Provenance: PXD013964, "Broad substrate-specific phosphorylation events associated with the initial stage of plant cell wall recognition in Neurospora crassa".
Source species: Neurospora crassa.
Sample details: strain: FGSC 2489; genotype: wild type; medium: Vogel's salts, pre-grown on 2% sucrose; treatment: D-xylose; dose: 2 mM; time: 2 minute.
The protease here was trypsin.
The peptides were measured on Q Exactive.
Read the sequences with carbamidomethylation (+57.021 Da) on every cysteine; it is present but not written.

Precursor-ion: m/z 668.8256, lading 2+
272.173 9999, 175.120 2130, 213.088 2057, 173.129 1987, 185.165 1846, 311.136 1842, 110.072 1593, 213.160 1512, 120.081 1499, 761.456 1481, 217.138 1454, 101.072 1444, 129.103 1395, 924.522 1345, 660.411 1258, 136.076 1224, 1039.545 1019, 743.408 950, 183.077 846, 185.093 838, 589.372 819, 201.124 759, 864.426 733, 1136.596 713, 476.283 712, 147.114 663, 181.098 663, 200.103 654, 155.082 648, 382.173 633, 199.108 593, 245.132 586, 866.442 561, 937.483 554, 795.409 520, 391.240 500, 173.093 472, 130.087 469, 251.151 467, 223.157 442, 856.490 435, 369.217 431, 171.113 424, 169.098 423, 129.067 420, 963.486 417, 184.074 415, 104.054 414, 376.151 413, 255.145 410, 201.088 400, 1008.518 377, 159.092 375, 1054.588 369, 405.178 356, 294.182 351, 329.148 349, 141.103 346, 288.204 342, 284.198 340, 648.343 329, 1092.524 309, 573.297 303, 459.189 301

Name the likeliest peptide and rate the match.
EAQAAAFEQMLK
Estimated probability: 90%

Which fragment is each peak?
Q immonium at 101.072, M immonium at 104.054, F immonium at 120.081, y_1-18 at 129.103, y_1-17 at 130.087, y_1 at 147.114, a_2 at 173.093, b_2-18 at 183.077, b_2 at 201.088, b_3-18 at 311.136, b_3 at 329.148, b_4-18 at 382.173, y_3 at 391.240, y_5 at 648.343, y_6 at 795.409, y_7 at 866.442, y_8 at 937.483, y_9 at 1008.518, y_10 at 1136.596

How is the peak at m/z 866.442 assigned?
m/z 866.442 is y_7: the last 7 residues (AFEQMLK), charge 1+.

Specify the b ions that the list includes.
b2 and b3.